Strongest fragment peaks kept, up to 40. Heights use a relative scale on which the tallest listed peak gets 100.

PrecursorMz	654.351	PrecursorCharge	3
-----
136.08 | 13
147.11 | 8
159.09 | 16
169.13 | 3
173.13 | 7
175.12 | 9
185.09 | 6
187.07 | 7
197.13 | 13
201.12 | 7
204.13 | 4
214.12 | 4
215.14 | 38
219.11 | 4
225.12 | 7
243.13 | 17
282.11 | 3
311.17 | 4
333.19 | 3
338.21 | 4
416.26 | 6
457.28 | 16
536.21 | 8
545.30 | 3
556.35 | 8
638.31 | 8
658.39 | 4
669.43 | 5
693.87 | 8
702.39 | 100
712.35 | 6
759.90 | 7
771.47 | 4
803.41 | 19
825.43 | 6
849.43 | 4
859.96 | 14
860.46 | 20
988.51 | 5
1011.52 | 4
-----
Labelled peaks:
* 175.12 = y1 +R
* 416.26 = y3 +QL
* 545.30 = y4 +E
* 658.39 = y5 +L
* 771.47 = y6 +L
* 702.39 = y11++
* 759.90 = y12++ +D
* 803.41 = y13++ +S
* 859.96 = y14++ +L
* 243.13 = b2 +EL
* 693.87 = y11-NH3++
* 225.12 = b2-H2O
* 338.21 = b3-H2O
* 215.14 = a2
* 173.13 = int. LS-CO
* 185.09 = int. PS
* 201.12 = int. LS
* 136.08 = immonium Y
* 860.46 = y14++ M+1
First choice: ELLSDPSYRELLEQLR
Posterior probability: 0.99
Modifications: none | From protein: Stress-induced-phosphoprotein 1 (stip1, A0A8C4I188) | Neutral mass: 1960.031 Da

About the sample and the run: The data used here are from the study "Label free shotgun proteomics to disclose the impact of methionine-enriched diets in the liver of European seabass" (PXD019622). The sample is from Dicentrarchus labrax. Sample details: material: liver; time: 85 days of feeding. Digestion was done with trypsin. The instrument was Q Exactive.